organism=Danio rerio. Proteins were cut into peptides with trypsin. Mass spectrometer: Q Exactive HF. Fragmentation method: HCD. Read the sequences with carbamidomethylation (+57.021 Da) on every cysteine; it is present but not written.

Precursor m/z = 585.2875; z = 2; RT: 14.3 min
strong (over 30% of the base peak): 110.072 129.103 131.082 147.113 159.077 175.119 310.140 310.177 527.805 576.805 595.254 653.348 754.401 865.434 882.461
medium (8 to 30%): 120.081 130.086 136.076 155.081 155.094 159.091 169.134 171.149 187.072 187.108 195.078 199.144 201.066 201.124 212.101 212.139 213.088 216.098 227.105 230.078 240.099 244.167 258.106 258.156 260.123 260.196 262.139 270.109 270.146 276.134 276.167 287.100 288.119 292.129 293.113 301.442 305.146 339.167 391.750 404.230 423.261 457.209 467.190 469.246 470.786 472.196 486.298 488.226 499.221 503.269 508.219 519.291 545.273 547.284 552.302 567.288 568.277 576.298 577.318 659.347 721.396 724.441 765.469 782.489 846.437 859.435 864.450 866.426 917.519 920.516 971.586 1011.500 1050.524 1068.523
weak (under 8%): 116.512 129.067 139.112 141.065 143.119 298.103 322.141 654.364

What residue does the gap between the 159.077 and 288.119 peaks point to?
The match is glutamate (E): gap 129.042, residue mass 129.043.

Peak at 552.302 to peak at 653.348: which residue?
It works out to 101.046, which fits threonine (T) (residue mass 101.048).

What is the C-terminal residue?
K, that is, lysine.

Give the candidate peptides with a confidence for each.
TGEQTTELYK
Certainty: secure

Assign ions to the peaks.
- 129.103: y1-H2O
- 754.401: y6
- 159.077: b2
- 147.113: y1
- 882.461: y7
- 865.434: y7-NH3
- 653.348: y5
- 310.177: y2
- 131.082: a2
- 130.086: y1-NH3
- 1068.523: y9
- 288.119: b3
- 423.261: y3
- 552.302: y4
- 136.076: Y immonium
- 1011.500: y8
- 864.450: y7-H2O
- 270.109: b3-H2O
- 260.123: a3
- 499.221: b5-H2O
- 1050.524: y9-H2O
- 141.065: b2-H2O

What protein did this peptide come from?
Myb-binding protein 1A-like protein (mybbp1a, Q6DRL5), residues 1064 to 1073.

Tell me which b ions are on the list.
b2 and b3.

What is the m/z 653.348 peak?
The signal at m/z 653.348 is annotated y5: the last 5 residues (TELYK), charge 1+.

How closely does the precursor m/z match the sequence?
From the calculated m/z, 585.2879, an error of -0.6 ppm follows.